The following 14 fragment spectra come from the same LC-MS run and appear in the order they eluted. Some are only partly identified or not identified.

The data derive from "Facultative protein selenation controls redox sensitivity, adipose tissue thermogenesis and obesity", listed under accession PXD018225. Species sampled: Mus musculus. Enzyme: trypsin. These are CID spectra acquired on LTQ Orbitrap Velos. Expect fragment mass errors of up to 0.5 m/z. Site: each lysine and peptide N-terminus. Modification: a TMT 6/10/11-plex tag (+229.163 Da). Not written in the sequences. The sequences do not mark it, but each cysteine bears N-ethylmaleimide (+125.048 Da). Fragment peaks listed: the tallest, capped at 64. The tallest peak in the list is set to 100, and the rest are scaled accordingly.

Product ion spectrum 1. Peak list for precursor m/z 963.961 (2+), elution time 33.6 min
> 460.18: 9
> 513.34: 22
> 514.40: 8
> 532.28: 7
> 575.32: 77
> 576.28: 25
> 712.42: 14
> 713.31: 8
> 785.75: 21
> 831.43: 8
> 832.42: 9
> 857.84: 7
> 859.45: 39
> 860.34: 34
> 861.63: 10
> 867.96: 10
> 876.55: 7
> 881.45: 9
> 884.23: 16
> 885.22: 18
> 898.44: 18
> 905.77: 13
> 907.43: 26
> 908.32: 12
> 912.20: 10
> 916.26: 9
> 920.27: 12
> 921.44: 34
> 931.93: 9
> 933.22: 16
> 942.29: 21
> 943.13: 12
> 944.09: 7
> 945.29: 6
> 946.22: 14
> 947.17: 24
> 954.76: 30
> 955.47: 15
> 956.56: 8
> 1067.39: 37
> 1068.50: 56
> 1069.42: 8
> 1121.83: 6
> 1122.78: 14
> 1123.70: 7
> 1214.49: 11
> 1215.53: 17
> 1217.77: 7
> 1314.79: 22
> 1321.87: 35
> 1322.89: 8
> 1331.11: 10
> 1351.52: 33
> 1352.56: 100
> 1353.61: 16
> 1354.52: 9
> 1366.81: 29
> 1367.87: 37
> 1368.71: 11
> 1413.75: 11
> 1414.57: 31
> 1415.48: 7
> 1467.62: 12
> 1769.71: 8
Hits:
#1 TEDHFPGCGDRPQL picked at isotope +1 | fairly confident
#2 TEDHFPGCGDRPQ(+0.98)L | doubtful
Either deamidation, or the instrument picked a heavier isotope.
Order taken from the database: T1-E2, P6-D10, R11-L14
Labelled peaks under the best match: b2 at 460.18, y4 at 513.34, y4 13C at 514.40, b3 at 575.32, b3 13C at 576.28, b4 at 712.42, b4 13C at 713.31, a5 at 831.43, b5 at 859.45, p-H2O^2 at 954.76, y9 at 1067.39, y10 at 1214.49, y11 at 1351.52, b10 at 1413.75

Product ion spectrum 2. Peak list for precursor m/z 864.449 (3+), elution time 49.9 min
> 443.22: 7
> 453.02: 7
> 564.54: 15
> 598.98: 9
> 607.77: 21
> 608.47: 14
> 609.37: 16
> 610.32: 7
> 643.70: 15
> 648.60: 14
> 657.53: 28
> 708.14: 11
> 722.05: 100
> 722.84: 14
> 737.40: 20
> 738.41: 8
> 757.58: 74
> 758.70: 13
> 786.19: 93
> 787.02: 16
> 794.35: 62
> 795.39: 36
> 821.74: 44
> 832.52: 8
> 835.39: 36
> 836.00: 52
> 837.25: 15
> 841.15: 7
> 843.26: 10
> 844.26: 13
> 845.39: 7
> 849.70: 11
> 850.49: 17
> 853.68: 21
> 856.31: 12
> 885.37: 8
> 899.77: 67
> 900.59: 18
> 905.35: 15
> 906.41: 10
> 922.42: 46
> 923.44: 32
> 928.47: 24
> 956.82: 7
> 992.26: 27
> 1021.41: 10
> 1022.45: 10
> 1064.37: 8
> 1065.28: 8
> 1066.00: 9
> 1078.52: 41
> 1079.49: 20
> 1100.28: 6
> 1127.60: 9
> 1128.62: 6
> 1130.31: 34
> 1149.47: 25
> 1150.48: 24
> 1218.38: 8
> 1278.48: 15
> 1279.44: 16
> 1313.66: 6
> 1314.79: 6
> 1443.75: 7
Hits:
#1 LRQEELESVEAGVQGGAFEGTR | confident
Order taken from the database: L1-E5, L6-E7, G20-R22
Labelled peaks: b5^2 at 443.22, b7^2 at 564.54, b8^2 at 607.77, y5 or b3-H2O at 609.37, b9^2 at 657.53, b10^2 at 722.05, y7 at 737.40, b11^2 at 757.58, b12^2 at 786.19, y8 at 794.35, y8 13C at 795.39, b13^2 at 835.39, b5 at 885.37, b14^2 at 899.77, y9-NH3 at 905.35, y9-NH3 13C at 906.41, y9 at 922.42, y9 13C at 923.44, b15^2 at 928.47, b16^2 at 956.82, b17^2 at 992.26, y10 at 1021.41, b18^2 at 1066.00, y11 at 1078.52, y11 13C at 1079.49, b7 at 1127.60, b7 13C at 1128.62, b19^2 at 1130.31, y12 at 1149.47, y13 at 1278.48, b9 at 1313.66, b9 13C at 1314.79

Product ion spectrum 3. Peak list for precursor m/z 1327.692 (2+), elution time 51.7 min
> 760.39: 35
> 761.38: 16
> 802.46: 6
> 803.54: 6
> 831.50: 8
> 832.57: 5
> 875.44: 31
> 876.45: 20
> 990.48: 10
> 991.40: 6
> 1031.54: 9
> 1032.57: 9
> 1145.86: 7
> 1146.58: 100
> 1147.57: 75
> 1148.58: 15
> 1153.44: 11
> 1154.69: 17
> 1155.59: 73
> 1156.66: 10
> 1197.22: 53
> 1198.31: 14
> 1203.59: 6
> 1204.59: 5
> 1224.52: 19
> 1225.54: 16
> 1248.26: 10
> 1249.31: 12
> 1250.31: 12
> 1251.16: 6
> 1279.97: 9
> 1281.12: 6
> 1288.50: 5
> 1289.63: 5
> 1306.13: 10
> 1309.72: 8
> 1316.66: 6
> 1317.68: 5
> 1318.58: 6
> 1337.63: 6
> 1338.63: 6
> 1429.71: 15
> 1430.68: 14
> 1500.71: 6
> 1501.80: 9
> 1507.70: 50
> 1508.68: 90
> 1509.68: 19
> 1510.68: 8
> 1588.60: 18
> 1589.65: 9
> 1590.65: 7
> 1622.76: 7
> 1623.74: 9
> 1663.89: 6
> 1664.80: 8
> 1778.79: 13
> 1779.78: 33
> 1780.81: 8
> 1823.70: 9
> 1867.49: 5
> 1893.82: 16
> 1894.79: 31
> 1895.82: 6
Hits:
#1 DKEAEDGIIAYDDCGVK picked at isotope +1 | confident
Order taken from the database: K2-E3, A4-E5, C14-K17
Labelled peaks: y4 at 760.39, y4 13C at 761.38, b3 at 831.50, b3 13C at 832.57, y5 at 875.44, y5 13C at 876.45, y6 at 990.48, y6 13C at 991.40, b5 at 1031.54, b6 at 1146.58, b6 13C at 1147.57, y7 at 1153.44, y16^2 at 1155.59, b7 at 1203.59, b7 13C at 1204.59, y8 at 1224.52, y8 13C at 1225.54, b8 at 1316.66, b8 13C at 1317.68, y9 at 1337.63, y9 13C at 1338.63, b9 at 1429.71, b9 13C at 1430.68, b10 at 1500.71, y11 at 1507.70, y12 at 1622.76, b11 at 1663.89, b12 at 1778.79, b13 at 1893.82

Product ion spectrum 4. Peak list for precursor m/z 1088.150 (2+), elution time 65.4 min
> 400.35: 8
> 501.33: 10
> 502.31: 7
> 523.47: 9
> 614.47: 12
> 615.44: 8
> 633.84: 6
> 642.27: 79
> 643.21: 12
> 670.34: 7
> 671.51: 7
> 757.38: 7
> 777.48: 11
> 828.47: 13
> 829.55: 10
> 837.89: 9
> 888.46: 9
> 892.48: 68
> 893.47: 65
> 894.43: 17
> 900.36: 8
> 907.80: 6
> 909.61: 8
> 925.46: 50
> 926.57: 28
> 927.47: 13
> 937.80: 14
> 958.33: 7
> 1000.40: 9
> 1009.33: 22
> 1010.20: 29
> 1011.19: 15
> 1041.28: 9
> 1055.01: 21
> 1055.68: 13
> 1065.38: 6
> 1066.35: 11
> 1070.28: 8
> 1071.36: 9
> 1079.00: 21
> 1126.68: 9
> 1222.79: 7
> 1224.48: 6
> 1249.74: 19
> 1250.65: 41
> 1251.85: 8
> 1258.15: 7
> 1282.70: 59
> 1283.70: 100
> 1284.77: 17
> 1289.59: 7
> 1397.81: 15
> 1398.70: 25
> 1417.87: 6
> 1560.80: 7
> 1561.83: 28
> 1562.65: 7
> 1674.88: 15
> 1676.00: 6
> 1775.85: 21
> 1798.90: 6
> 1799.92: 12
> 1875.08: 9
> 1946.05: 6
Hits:
#1 AVTLYDKPASFFK picked at isotope +1 | confident
Order taken from the database: none
Labelled peaks: b2 at 400.35, b3 at 501.33, y2 at 523.47, b4 at 614.47, y7^2 at 642.27, y3 at 670.34, y4 at 757.38, b5 at 777.48, y5 at 828.47, y11^2 at 888.46, b6 at 892.48, y6 at 925.46, y6 13C at 926.57, y12^2 at 937.80, b7 at 1249.74, y7 at 1282.70, y8 at 1397.81, b9 at 1417.87, y9 at 1560.80, b12 at 1798.90

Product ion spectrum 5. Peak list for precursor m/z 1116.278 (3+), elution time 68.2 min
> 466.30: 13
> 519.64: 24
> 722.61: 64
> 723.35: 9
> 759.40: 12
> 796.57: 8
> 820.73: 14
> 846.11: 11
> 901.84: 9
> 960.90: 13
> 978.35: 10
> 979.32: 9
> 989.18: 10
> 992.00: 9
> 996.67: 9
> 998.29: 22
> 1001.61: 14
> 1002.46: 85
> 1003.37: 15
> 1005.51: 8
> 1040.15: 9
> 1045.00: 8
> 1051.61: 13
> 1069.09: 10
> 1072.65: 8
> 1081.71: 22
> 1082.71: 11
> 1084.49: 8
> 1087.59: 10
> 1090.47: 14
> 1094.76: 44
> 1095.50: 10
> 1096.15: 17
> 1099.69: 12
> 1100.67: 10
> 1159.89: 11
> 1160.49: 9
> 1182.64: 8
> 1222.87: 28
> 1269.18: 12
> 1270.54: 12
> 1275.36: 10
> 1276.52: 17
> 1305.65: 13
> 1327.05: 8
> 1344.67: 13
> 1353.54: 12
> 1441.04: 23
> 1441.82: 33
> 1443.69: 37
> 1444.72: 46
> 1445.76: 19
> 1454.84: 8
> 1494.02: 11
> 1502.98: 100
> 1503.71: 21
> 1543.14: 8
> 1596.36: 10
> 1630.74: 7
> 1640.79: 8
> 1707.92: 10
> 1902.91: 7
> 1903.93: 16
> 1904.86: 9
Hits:
#1 LPPASTPTSPSSPGLSPVPPPDKVDGFSR picked at isotope +1 | leaning
Labelled peaks: y4 at 466.30, y11^2 at 722.61, b6 at 796.57, y13^2 at 820.73, b20-H2O^2 at 1040.15, b9 at 1081.71, b9 13C at 1082.71, y19^2 at 1084.49, b25^2 at 1441.04, y11 at 1443.69, y27-H2O^2 at 1444.72, b18 at 1902.91

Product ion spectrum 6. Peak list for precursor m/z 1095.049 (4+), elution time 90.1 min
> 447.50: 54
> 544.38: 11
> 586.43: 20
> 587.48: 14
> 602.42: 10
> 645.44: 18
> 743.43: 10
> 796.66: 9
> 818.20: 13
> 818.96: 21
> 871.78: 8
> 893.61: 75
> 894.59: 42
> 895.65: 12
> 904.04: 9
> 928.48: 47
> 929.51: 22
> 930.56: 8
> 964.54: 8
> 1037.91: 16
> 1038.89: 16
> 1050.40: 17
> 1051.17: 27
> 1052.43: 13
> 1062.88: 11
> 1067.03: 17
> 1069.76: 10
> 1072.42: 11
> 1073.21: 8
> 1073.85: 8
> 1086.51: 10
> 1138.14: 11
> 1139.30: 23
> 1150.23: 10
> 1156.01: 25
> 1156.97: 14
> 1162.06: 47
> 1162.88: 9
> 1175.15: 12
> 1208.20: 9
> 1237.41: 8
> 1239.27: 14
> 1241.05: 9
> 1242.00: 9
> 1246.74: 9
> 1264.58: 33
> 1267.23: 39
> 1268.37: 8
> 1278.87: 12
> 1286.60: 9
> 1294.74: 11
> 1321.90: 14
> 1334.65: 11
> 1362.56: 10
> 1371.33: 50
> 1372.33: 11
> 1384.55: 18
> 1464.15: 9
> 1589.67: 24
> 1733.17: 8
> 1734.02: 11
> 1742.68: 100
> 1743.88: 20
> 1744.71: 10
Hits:
#1 SQVTPSVPSEALDDSTGQACEGGAVGGQDGEQAPPLPIK picked at isotope +1 | tentative
#2 SQVTPSVPSEALDDSTGQACEGGAVGGQ(+0.98)DGEQAPPLPIK | doubtful
#3 SQVTPSVPSEALDDSTGQACEGGAVGGQDGEQ(+0.98)APPLPIK | doubtful
Labelled peaks under the best match: y6^2 at 447.50, b3 at 544.38, y3 at 586.43, b4 at 645.44, y5 at 796.66, b15^2 at 871.78, y6 at 893.61, y6 13C at 894.59, b7 at 928.48, b7 13C at 929.51, y7 at 964.54, b19^2 at 1050.40, y20^2 at 1139.30, y23^2 at 1267.23, y10 at 1278.87, b11-H2O at 1294.74, b24^2 at 1321.90, b25^2 at 1371.33, b33^2 or b15 at 1742.68

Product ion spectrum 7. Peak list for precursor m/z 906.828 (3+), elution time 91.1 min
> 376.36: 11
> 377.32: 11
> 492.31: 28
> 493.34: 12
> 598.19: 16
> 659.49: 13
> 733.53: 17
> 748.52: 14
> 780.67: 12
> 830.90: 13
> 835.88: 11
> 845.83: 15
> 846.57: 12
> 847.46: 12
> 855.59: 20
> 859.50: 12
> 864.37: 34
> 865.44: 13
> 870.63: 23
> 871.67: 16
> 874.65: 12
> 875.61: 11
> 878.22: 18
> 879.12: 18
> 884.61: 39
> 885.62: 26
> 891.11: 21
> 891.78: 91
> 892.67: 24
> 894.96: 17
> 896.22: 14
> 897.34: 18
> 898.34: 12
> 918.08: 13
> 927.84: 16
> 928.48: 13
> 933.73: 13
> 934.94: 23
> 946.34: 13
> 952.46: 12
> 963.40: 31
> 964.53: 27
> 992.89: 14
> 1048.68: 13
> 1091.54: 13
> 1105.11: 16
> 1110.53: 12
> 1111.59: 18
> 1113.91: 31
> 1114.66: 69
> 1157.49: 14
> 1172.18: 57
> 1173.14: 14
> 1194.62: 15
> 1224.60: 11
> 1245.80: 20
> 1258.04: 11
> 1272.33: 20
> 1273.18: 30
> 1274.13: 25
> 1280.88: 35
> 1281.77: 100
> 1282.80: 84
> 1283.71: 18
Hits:
#1 FDGGEEVFLS(+27.99)GEFNSLKK | fairly confident
Order taken from the database: F1-D2, G3-E6, S10-E12, F13-N14
Labelled peaks: y1 at 376.36, b2 at 492.31, b2 13C at 493.34, y2 at 733.53, y9^2 at 748.52, y3 at 846.57, b6 at 864.37, b6 13C at 865.44, b14-H2O^2 at 884.61, y4 at 933.73, b7 at 963.40, b8 at 1110.53, y16^2 at 1113.91, y6 at 1194.62

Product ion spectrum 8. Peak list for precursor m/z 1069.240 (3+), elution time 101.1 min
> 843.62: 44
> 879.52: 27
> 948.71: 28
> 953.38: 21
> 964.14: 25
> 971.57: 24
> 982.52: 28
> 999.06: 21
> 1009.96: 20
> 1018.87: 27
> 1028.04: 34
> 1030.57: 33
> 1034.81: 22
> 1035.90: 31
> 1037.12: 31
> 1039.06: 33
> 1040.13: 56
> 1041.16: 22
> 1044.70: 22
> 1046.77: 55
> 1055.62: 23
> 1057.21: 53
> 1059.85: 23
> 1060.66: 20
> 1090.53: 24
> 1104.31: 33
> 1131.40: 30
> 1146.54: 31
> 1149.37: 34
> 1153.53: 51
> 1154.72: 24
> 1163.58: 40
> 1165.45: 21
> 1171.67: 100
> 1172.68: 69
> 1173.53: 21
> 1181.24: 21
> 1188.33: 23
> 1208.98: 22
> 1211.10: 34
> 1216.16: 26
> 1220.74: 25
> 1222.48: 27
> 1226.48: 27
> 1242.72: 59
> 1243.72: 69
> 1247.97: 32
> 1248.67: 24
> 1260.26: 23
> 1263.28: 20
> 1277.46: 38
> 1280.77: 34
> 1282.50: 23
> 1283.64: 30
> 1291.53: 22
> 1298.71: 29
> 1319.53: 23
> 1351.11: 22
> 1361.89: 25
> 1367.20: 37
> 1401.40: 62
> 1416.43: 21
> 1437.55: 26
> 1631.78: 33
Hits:
#1 TLSPETITVAPAVGPLSTMSSTTVTEAGTR picked at isotope +1 | tentative
Labelled peaks: b7 at 971.57, b9 at 1171.67, b9 13C at 1172.68, y12-H2O at 1222.48, b10 at 1242.72, b24-H2O^2 at 1277.46, b26^2 at 1401.40

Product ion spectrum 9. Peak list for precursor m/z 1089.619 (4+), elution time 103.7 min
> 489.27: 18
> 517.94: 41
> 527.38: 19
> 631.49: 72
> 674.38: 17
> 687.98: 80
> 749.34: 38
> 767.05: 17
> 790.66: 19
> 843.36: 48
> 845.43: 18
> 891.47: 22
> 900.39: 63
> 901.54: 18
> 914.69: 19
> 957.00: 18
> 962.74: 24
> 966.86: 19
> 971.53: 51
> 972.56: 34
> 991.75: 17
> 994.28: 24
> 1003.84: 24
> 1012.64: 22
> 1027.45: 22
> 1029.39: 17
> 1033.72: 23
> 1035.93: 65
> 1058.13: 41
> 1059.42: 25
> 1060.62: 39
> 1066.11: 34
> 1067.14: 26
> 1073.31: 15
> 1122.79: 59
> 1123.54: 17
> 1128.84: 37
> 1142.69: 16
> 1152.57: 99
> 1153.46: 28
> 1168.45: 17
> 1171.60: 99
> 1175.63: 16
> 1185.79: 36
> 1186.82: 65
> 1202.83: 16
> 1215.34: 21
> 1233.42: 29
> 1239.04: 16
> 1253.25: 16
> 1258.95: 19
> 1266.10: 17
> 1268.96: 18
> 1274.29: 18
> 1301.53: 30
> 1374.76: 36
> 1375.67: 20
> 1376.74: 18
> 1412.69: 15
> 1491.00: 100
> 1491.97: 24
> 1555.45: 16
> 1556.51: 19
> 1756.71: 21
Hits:
#1 KQGFDLNIPGGEIDTSLKAPDVDVSVAGPDAALK picked at isotope +1 | fairly confident
Order taken from the database: K1-D5, L6-I8, P9-I13, D14-S16, A19-D23, V24-V26, P29-D30, L33-K34
Labelled peaks: y2 at 489.27, b5^2 at 517.94, y4 at 631.49, b8^2 at 687.98, y6 at 843.36, a4 or b19^3 at 891.47, y7 at 900.39, b13^2 at 914.69, y8 at 971.53, y8 13C at 972.56, y26^3 at 994.28, b23^3 at 1033.72, b16^2 at 1066.11, b17^2 at 1122.79, b26^3 at 1128.84, b27^3 at 1152.57, b28^3 at 1171.60, b18^2 at 1301.53, b8 at 1374.76, b8 13C at 1375.67, y26^2 at 1491.00, b28^2 at 1756.71

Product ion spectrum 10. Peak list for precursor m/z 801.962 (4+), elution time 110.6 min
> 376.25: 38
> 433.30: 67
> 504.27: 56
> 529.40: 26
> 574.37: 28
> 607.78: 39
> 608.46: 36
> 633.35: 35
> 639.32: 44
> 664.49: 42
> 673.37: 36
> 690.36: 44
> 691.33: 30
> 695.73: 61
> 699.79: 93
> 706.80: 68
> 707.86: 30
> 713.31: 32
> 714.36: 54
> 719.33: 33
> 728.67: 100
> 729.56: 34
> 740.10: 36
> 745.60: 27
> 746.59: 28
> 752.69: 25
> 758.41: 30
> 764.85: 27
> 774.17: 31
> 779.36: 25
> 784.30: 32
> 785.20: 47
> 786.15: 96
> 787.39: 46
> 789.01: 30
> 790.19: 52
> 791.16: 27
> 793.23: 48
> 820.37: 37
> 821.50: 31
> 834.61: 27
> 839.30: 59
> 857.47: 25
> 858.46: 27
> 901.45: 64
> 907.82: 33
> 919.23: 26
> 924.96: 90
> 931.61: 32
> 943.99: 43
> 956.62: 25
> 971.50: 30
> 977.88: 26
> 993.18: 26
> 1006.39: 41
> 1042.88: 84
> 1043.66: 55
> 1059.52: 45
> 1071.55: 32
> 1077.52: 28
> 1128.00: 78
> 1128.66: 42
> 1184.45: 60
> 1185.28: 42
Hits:
#1 ELTGLGNALKNPFGNVGLLM(+15.99)GEAGK picked at isotope +1 | leaning
#2 ELTGLGNALKN(+0.98)PFGNVGLLM(+15.99)GEAGK | doubtful
#3 ELTGLGN(+0.98)ALKNPFGNVGLLM(+15.99)GEAGK | doubtful
Either deamidation, or the instrument picked a heavier isotope.
Labelled peaks under the best match: y1 at 376.25, y2 at 433.30, y3 at 504.27, y4 at 633.35, y5 at 690.36, y12^2 at 695.73, b10^2 at 728.67, b13^2 at 907.82, b15^2 at 993.18, b16^2 at 1042.88, b17^2 at 1071.55, b18^2 at 1128.00, b19^2 at 1184.45

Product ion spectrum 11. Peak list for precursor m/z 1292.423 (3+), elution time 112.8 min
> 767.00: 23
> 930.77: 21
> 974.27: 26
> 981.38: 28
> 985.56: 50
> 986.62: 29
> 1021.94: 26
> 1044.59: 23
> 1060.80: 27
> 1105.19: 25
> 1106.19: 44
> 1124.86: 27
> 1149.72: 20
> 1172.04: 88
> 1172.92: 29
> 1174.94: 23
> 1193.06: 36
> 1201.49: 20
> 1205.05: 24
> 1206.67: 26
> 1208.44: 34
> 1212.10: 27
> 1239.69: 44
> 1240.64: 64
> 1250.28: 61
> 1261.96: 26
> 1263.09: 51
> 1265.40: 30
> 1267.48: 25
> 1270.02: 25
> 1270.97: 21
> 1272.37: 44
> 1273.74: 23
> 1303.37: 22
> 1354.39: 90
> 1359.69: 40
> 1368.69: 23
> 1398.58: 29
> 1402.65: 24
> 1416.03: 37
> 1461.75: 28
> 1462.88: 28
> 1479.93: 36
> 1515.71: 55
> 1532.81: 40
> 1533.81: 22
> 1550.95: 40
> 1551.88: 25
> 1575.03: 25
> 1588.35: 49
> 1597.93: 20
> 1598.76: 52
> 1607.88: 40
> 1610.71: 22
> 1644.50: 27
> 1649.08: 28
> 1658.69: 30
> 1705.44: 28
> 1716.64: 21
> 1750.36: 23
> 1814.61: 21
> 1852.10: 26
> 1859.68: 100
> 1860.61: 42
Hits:
#1 KLGESCIFAPANVTSEKEIQAALTLAK picked at isotope +1 | tentative
#2 KLGESCIFAPAN(+0.98)VTSEKEIQAALTLAK | tentative
Either deamidation, or the instrument picked a heavier isotope.
Labelled peaks under the best match: b9^2 at 767.00, y13^2 at 930.77, y14^2 at 981.38, y8 at 1044.59, y18^2 at 1172.04, b6 at 1201.49, b18^2 at 1359.69, b19^2 at 1416.03, b8 at 1461.75, b8 13C at 1462.88, b20^2 at 1479.93, b21^2 or b9-NH3 at 1515.71, b9 at 1532.81, b9 13C at 1533.81, b22^2 at 1550.95, y25^2 at 1588.35, b23^2 at 1607.88, y26^2 at 1644.50, b24-H2O^2 at 1649.08, b25-H2O^2 at 1705.44, b26^2 at 1750.36

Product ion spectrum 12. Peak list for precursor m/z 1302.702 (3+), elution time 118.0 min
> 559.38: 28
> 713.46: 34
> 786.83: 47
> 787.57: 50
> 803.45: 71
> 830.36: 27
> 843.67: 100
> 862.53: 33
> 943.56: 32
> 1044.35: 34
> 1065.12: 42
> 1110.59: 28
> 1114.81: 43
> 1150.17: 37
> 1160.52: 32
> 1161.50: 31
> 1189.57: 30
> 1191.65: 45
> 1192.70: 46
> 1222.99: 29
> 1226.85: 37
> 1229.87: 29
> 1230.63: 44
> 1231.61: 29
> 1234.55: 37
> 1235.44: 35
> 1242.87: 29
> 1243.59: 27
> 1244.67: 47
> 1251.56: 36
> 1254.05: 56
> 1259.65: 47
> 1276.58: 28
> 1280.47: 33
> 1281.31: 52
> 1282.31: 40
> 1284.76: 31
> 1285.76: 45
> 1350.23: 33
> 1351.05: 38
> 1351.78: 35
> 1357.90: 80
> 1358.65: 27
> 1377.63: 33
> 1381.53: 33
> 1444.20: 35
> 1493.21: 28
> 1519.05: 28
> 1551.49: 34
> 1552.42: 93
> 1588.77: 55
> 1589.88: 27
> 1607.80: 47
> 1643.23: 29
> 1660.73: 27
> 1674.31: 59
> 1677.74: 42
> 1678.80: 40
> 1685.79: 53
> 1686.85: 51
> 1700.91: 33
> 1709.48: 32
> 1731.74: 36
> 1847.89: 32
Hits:
#1 VDDEDKQHFIPFQAVAGENDFLQTVINK picked at isotope +1 | confident
Order taken from the database: V1-D2, E4-K6, Q7-H8, P11-Q13, G17-E18, N19-D20, F21-Q23, T24-K28
Labelled peaks: b3 at 559.38, b8^2 at 713.46, b9^2 at 786.83, y5 at 803.45, b10^2 at 843.67, b14^2 at 1065.12, y18^2 at 1110.59, b15^2 at 1114.81, b16^2 at 1150.17, b6 at 1160.52, y8 at 1191.65, b18^2 at 1242.87, b20^2 at 1357.90, b25-NH3^2 or b25-H2O^2 at 1643.23, y13-NH3 at 1660.73, y25^2 at 1674.31, y13 at 1677.74, y13 13C at 1678.80, b10 at 1685.79, b10 13C at 1686.85, y26^2 at 1731.74, y15 at 1847.89

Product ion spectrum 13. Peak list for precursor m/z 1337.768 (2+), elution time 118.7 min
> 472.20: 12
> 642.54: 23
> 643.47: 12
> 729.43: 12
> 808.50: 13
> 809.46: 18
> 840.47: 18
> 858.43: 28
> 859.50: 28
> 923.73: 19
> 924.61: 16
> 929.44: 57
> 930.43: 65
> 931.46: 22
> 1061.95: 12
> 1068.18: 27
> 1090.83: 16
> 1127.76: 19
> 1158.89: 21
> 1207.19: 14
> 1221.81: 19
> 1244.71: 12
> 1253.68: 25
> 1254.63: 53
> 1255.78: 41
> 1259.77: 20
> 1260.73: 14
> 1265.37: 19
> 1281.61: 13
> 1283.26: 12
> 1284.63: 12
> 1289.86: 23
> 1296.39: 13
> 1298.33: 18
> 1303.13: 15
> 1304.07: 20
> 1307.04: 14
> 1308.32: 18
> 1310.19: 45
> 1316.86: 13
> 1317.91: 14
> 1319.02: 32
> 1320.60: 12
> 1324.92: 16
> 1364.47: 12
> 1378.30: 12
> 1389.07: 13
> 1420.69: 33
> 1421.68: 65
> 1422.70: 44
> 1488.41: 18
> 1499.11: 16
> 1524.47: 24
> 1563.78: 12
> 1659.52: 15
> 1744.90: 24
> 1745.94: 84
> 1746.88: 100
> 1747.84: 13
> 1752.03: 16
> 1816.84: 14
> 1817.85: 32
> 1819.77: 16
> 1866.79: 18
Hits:
#1 LEAVSEAPVQPSLSIDSVVFK picked at isotope +1 | leaning
#2 LEAVSEAPVQ(+0.98)PSLSIDSVVFK | doubtful
Either deamidation, or the instrument picked a heavier isotope.
Labelled peaks under the best match: b2 at 472.20, b5 at 729.43, y5 at 808.50, b6-H2O at 840.47, b6 at 858.43, b7 at 929.44, b10 at 1253.68, y11 at 1420.69, y14 at 1744.90

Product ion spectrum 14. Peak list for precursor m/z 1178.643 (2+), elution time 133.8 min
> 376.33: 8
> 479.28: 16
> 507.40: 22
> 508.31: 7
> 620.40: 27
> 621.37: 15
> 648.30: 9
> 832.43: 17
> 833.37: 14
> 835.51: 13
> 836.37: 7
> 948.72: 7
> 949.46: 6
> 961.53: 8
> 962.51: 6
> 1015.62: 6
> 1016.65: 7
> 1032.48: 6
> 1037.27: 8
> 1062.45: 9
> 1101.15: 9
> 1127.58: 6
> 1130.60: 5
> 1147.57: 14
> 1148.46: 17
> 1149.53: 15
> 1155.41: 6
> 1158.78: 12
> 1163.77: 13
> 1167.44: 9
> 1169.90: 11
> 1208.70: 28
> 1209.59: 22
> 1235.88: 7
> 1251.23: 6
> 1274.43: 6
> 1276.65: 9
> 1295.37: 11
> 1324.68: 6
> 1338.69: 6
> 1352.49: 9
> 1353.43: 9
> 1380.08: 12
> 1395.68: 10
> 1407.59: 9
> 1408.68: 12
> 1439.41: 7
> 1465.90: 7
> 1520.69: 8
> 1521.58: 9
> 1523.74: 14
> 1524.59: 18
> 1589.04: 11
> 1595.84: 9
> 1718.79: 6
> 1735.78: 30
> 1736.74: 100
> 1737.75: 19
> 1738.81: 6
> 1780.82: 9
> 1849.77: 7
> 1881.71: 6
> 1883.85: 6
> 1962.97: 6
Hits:
#1 NYIPDEADFLLGMATVK picked at isotope +1 | confident
Order taken from the database: N1-Y2, P4-D5, F9-L10, G12-V16
Labelled peaks: y1 at 376.33, a2 at 479.28, b2 at 507.40, b2 13C at 508.31, b3 at 620.40, b5 at 832.43, y6 at 835.51, y6 13C at 836.37, y7 at 948.72, b6 at 961.53, b6 13C at 962.51, b7-NH3 at 1015.62, b7 at 1032.48, b8-NH3 at 1130.60, b8 at 1147.57, p-NH3^2 at 1169.90, y9 at 1208.70, y9 13C at 1209.59, b9-H2O at 1276.65, b10 at 1407.59, b11 at 1520.69, b11 13C at 1521.58, y12 at 1523.74, y14-NH3 at 1718.79, y14 at 1735.78, b16-NH3 at 1962.97